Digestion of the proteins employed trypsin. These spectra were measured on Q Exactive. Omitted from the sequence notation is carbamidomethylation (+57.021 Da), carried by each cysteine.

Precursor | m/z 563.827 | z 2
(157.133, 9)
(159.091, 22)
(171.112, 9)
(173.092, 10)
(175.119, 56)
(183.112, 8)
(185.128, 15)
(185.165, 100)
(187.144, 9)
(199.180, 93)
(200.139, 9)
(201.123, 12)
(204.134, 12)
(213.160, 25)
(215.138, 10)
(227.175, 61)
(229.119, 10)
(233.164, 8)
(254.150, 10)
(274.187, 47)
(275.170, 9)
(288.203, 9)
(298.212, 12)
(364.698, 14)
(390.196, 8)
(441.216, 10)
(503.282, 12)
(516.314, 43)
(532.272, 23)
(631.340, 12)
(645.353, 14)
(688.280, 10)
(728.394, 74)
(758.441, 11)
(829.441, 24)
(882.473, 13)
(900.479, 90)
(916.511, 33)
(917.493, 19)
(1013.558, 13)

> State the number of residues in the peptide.
10 residues in total.

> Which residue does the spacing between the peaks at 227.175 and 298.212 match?
Between the peaks lies a gap of 71.037, matching alanine (A), for which the residue mass is 71.037.

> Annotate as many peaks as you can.
157.133 internal-LA-CO; 173.092 internal-AT; 175.119 y1; 185.128 internal-LA; 199.180 a2; 201.123 internal-DL-CO; 227.175 b2; 229.119 internal-DL; 274.187 y2; 298.212 b3; 364.698 y6++; 516.314 y4; 631.340 y5; 728.394 y6; 829.441 y7; 882.473 y8-H2O; 900.479 y8; 1013.558 y9

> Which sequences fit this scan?
  ILATPDLEVR	near certain, 99%

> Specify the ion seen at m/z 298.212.
Ion b3 is the peak at m/z 298.212: the first 3 residues (ILA), charge 1+.

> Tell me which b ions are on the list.
b2 and b3.

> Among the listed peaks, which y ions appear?
y1, y2, y4, y5, y6, y7, y8 and y9.